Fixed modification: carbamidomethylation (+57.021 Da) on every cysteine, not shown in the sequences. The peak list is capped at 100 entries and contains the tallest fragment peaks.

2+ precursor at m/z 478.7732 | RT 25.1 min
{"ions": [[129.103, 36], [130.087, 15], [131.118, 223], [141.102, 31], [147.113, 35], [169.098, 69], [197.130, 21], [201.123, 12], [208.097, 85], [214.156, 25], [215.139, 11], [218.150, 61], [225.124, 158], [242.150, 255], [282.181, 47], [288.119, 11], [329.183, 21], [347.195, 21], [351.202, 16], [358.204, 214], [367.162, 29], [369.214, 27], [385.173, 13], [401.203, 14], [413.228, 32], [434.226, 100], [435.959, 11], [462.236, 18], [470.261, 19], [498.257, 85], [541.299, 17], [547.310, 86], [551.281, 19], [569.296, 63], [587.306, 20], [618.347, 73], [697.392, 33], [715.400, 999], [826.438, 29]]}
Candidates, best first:
  LQPALSEAK [99%]
Modified residues: none; Elemental formula: C42H73N11O14; Theoretical neutral mass: 955.5338 Da; Precursor mass error: -2.1 ppm; Share of listed intensity explained: 84%; From protein: Receptor-type tyrosine-protein phosphatase R (PTPRR, Q15256); Residues: 276-284; Taxon: Homo sapiens
Peak assignments: y1-H2O = 129.103, y1-NH3 = 130.087, internal PA-CO = 141.102, y1 = 147.113, internal PA = 169.098, y2-NH3 = 201.123, a2 = 214.156, y2 = 218.150, b2-NH3 = 225.124, b2 = 242.150, internal PAL = 282.181, internal SEA = 288.119, y3-H2O = 329.183, y3 = 347.195, y7²⁺ = 358.204, internal PALS = 369.214, internal ALSE = 401.203, y8-H2O²⁺ = 413.228, y4 = 434.226, prec-NH3²⁺ = 470.261, internal PALSE = 498.257, y5 = 547.310, internal PALSEA = 569.296, y6 = 618.347, y7-H2O = 697.392, y7 = 715.400, y8-NH3 = 826.438

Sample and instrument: Taxon: Homo sapiens. Precursors were fragmented using HCD.